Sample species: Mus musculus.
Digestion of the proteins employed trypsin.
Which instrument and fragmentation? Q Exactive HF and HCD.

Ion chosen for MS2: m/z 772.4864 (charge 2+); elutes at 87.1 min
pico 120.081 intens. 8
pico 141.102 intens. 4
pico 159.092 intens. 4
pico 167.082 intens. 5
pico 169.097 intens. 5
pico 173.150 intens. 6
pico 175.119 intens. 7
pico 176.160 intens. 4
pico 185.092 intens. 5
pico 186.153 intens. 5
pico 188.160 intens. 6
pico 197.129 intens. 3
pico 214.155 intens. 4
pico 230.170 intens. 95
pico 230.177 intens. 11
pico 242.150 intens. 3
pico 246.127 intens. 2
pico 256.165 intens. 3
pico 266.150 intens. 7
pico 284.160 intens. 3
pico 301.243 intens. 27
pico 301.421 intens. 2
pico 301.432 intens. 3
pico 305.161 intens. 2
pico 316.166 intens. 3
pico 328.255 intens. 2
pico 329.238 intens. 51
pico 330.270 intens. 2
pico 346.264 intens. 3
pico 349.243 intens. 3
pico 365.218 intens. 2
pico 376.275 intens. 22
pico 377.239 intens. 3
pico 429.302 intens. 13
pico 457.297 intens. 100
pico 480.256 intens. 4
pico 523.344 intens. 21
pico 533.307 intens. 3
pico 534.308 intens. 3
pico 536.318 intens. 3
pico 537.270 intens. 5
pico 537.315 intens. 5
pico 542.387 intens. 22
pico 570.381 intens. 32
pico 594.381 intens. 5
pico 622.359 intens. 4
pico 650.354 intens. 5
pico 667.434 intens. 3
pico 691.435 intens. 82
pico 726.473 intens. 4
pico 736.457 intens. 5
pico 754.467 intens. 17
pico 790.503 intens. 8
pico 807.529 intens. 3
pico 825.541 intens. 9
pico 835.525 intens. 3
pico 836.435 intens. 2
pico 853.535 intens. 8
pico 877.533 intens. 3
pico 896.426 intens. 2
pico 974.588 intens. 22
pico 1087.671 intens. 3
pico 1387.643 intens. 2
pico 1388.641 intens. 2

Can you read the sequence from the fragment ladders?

Precursor m/z 772.4864, charge 2+, neutral mass 1542.958 Da.

Take water plus a proton (19.018) as the start and read the y series from the C-terminus:
y1 376.275: +357.257 = K(+229.16)
y2 523.344: +147.069 = F
y3 594.381: +71.037 = A
y4 691.435: +97.054 = P
y5 790.503: +99.068 = V
y6 877.533: +87.030 = S
y7 974.588: +97.055 = P
y8 1087.671: +113.083 = L/I
The gap from the last y ion to the whole peptide (MH+) is 456.29, which corresponds to a gap that could be A + R, or L/I + N, or Q + V, after taking off the terminal +229.16

In the b series, reading runs from the N-terminus and begins at a proton (1.007):
b1 329.238: +328.231 = V with the terminal +229.16
b2 457.297: +128.059 = Q
b3 570.381: +113.084 = L/I
b4 667.434: +97.053 = P
b5 754.467: +87.033 = S
b6 853.535: +99.068 = V

For the matched peptide, [TMT6plex]-VQLPSVPAFK[TMT6plex], the calculated mass is 1542.954 Da. Telling L from I takes more than these masses.

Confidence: firm
What each peak is: 376.275 (y1 +K[TMT6plex]), 523.344 (y2 +F), 594.381 (y3 +A), 691.435 (y4 +P), 790.503 (y5 +V), 877.533 (y6 +S), 974.588 (y7 +P), 1087.671 (y8 +L), 329.238 (b1 +[TMT6plex]-V), 457.297 (b2 +Q), 570.381 (b3 +L), 667.434 (b4 +P), 754.467 (b5 +S), 853.535 (b6 +V), 736.457 (b5-H2O), 835.525 (b6-H2O), 301.243 (a1), 429.302 (a2), 542.387 (a3), 726.473 (a5), 825.541 (a6), 141.102 (int(PA-CO)), 167.082 (int(PS-H2O)), 169.097 (int(PA)), 185.092 (int(PS)), 197.129 (int(VP)), 214.155 (int(QL-CO)), 242.150 (int(QL)), 266.150 (int(PSV-H2O)), 284.160 (int(PSV)), 316.166 (int(PAF)), 120.081 (imm(F)), 230.170 (whole tag)
Probable co-eluting peptide: [TMT6plex]-FC[Carbamidomethyl]IWTESAFR, charge 2, m/z 773.39; its peaks: 175.119 (y1), 480.256 (y4), 537.270 (b2), 650.354 (b3), 836.435 (b4), 896.426 (y7)